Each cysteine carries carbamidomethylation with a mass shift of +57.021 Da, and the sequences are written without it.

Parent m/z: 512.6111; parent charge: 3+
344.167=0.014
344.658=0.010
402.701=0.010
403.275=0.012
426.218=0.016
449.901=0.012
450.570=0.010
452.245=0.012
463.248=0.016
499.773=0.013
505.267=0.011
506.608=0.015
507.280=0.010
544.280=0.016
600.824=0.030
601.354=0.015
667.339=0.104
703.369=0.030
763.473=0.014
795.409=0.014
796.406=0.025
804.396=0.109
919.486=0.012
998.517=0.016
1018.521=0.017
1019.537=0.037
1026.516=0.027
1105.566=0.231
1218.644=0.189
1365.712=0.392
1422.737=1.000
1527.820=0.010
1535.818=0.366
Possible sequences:
1. LGFISK[hydroxyisobutyryl]HELYSR (0.90)
Modified residues: hydroxyisobutyrylation on K6; Elemental formula: C71H110N18O20; Theoretical neutral mass: 1534.8144 Da; Precursor error: -1.9 ppm; Explained intensity: 90%; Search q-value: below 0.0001; Taxon: Mus musculus; Stretches of unproven order: L9-R12
Matched peaks: 667.34 (y5), 804.40 (y6), 402.70 (y6^2), 1018.52 (y7), 1105.57 (y8), 1218.64 (y9), 1365.71 (y10), 1422.74 (y11), 998.52 (b8), 499.77 (b8^2), 544.28 (y8-H2O^2), 600.82 (y9-H2O^2), 703.37 (y11-NH3^2), 506.61 (prec-H2O^3), 1535.82 (prec)

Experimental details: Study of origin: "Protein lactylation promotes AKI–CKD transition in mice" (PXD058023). Sample from Mus musculus. Experimental condition: material: kidney. Digested with trypsin. The peptides were measured on timsTOF Pro. The peak lists were processed by MaxQuant, which moves fragments of known charge to their 1+ m/z.